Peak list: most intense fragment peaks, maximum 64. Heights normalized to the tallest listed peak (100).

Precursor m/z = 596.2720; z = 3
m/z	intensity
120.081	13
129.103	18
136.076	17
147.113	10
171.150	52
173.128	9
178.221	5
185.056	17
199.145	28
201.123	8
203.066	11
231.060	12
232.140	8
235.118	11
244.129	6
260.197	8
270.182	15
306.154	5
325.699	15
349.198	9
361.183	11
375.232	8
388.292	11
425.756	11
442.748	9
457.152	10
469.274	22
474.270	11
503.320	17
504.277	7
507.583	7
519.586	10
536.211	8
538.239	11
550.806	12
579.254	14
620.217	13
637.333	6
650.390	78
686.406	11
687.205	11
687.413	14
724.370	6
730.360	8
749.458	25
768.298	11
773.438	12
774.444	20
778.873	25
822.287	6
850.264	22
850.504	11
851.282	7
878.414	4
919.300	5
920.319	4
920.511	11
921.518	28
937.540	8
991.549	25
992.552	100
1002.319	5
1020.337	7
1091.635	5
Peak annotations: 147.113 -> y1+ +K, 260.197 -> y2+ +L, 388.292 -> y3+ +K, 503.320 -> y4+ +D, 650.390 -> y5+ +F, 325.699 -> y5++, 749.458 -> y6+ +V, 375.232 -> y6++, 850.504 -> y7+ +T, 425.756 -> y7++, 937.540 -> y8+ +S, 469.274 -> y8++, 550.806 -> y9++ +Y, 730.360 -> y12++ +HAC[Trioxidation], 778.873 -> y13++ +P, 519.586 -> y13+++, 231.060 -> b2+ +DD, 536.211 -> b5+ +PHA, 687.205 -> b6+ +C[Trioxidation], 850.264 -> b7+ +Y, 129.103 -> y1-H2O+, 920.511 -> y8-NH3+, 919.300 -> b8-H2O+, 1020.337 -> b9-H2O+, 203.066 -> a2+, 173.128 -> internal TV-CO, 201.123 -> internal TV, 235.118 -> internal PH, 244.129 -> internal DK, 306.154 -> internal PHA, 457.152 -> internal PHAC[Trioxidation], 620.217 -> internal PHAC[Trioxidation]Y, 120.081 -> imm(F), 136.076 -> imm(Y)
Likeliest peptide: DDPHAC[Trioxidation]YSTVFDKLK
Probability: 90%
Other contenders: nothing close
PTMs: trioxidation on C6
Mass error: +3.5 ppm
Share of listed intensity explained: 50%
Bond coverage: 12 of 14
Source protein: Albumin (ALB, P02769)
Residues: 387-401
Order not shown by the fragments: H4-A5

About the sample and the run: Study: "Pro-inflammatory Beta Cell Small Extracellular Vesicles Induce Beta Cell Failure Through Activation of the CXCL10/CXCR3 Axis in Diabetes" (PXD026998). The material is from Mus musculus. Sample conditions: strain: MIN6; material: small extracellular vesicles from beta cells. Cleaved with trypsin. Instrument: Orbitrap Fusion Lumos (fragmentation by HCD).